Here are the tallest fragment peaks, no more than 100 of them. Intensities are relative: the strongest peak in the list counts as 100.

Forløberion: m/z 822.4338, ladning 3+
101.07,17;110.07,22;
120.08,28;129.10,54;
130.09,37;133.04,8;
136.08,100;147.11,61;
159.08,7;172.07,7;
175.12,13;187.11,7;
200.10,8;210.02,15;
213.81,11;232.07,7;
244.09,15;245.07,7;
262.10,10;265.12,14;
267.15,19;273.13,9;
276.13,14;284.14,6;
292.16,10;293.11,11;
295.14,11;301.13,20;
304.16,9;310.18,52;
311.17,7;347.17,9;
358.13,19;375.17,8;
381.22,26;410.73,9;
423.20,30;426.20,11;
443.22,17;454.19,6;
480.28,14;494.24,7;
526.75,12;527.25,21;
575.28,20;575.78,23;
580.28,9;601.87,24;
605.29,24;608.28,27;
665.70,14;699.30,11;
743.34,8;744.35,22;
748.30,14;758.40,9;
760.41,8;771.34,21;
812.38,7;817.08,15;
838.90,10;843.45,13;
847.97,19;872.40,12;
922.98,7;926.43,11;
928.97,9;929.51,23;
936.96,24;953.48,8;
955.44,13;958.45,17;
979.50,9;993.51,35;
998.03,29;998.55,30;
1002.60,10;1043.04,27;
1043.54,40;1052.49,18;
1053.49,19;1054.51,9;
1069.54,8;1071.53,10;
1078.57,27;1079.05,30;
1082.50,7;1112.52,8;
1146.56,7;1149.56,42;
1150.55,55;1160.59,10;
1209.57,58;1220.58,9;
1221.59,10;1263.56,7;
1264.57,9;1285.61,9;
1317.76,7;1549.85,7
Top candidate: GENGLHYTYLDTVGRPVIVAYK
Match confidence: secure
PTMs: none
Calculated mass: 2464.2751 Da
Error: +1.8 ppm
Bonds covered: 15 of 21
Order taken from the database: G1-E2, N3-G4, Y9-L10, T12-V13, G14-R15, P16-V17
Annotation: 110.07 H immonium, 129.10 y(1)-18, 130.09 y(1)-17, 136.08 Y immonium, 147.11 y(1), 159.08 a(2), 292.16 y(2)-18, 310.18 y(2), 358.13 b(4), 381.22 y(3), 454.19 b(5)-17, 480.28 y(4), 580.28 a(6), 601.87 y(11)^2, 608.28 b(6), 760.41 y(20)^3, 771.34 b(7), 838.90 b(15)^2, 847.97 y(15)^2, 872.40 b(8), 929.51 y(16)^2, 936.96 b(17)^2, 993.51 b(18)^2, 998.03 y(17)^2, 1002.60 y(9), 1043.04 b(19)^2, 1043.54 b(19)^2 isotope, 1069.54 b(20)-18^2, 1078.57 b(20)^2, 1263.56 b(11), 1264.57 b(11) isotope, 1317.76 y(12)

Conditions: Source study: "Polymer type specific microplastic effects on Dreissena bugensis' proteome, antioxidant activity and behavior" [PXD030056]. Sample: Dreissena rostriformis bugensis. Experimental condition: material: digestive gland. The digesting enzyme was trypsin. For these measurements the instrument was Q Exactive HF-X.